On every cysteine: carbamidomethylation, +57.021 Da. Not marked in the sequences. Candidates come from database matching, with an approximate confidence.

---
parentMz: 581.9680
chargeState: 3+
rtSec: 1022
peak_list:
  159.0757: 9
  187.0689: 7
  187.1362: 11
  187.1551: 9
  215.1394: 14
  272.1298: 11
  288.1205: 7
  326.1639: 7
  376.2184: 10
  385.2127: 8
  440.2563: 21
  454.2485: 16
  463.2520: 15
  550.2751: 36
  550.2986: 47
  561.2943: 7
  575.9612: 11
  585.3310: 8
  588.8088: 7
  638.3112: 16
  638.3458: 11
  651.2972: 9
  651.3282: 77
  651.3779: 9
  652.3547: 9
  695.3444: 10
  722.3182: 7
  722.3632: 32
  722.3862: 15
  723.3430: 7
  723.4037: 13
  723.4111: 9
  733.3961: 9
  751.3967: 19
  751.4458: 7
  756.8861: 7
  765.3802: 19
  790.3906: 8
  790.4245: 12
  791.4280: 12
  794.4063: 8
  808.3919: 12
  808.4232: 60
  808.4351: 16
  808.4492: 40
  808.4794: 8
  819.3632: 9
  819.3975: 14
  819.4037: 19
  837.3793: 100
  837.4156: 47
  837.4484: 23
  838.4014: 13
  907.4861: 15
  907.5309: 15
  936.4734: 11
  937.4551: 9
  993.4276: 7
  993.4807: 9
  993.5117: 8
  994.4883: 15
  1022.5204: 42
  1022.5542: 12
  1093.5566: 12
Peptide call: TLGHTQLGVDATSSTGAK - 99%
Mods: none | Elemental formula: C72H122N22O28 | Intensity explained: 51% | Bonds covered: 10 of 17 | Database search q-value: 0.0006 | Source protein: C2 domain-containing protein (T265_03149, A0A075A497) | Taxon: Opisthorchis viverrini | Precursor neutral mass: 1742.882 Da
Assignments:
* 159.0757 = internal TG
* 187.0689 = internal DA
* 215.1394 = b2
* 326.1639 = y7²⁺
* 376.2184 = y4
* 454.2485 = b9²⁺
* 463.2520 = y5
* 550.2751 = y6
* 575.9612 = prec-H2O³⁺
* 588.8088 = b12-H2O²⁺
* 638.3112 = b6
* 651.3282 = y7
* 722.3632 = y8
* 723.4111 = a7
* 733.3961 = b7-H2O
* 751.3967 = b7
* 765.3802 = y16²⁺
* 790.3906 = b17-H2O²⁺
* 790.4245 = b8-H2O
* 791.4280 = b8-H2O M+1
* 808.4351 = b8
* 819.3975 = y9-H2O
* 837.3793 = y9
* 907.4861 = b9
* 936.4734 = y10
* 993.4807 = y11
* 1022.5204 = b10
* 1093.5566 = b11

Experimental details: Derived from Opisthorchis viverrini. The sample: material: extracellular vesicles pelleting at 15,000 g (microvesicles); extract: EV cargo (luminal) proteins. The digesting enzyme was trypsin. The measurements were made on TripleTOF 6600.